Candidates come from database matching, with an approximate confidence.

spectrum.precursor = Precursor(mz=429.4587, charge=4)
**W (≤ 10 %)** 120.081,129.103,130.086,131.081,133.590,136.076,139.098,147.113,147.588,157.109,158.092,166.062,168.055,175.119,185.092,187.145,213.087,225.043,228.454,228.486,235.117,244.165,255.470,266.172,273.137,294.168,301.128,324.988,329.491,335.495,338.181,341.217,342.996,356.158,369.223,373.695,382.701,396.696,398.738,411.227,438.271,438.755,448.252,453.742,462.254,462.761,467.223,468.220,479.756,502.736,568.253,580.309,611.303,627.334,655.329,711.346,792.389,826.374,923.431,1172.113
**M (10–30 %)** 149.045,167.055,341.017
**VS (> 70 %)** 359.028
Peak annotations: 136.076 [immonium Y] | 147.588 [b2^2] | 157.109 [y1-H2O] | 158.092 [y1-NH3] | 175.119 [y1] | 266.172 [a2] | 294.168 [b2] | 335.495 [b8^3] | 338.181 [y2] | 396.696 [b6^2] | 467.223 [y3] | 502.736 [b8^2] | 568.253 [b9^2] | 580.309 [y4] | 627.334 [a5] | 655.329 [b5] | 711.346 [y5] | 792.389 [b6] | 826.374 [y6] | 923.431 [y7]
Candidate peptides: {"RHPTYHPDMIEYR": "almost certain, 99%"}
Modifications: none | Theoretical neutral mass: 1713.8046 Da | Share of listed intensity explained: 28% | Backbone bonds with an ion: 9 of 12 | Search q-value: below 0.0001 | Protein: Krueppel-like factor 14 (KLF14, Q8TD94) | Residues: 276-288 | Neutral mass: 1713.806 Da | Residues the ladder does not order: R1-H2, P3-Y5

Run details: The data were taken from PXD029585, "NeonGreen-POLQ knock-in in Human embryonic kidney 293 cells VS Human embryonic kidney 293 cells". Sampled organism(s): Homo sapiens. Conditions of this sample: strain: HEK-293T; material: nuclear extract; extract: mNeonGreen-Trap immunoprecipitation. The digest was prepared with trypsin. Recorded with HCD fragmentation (instrument: Orbitrap Exploris 480).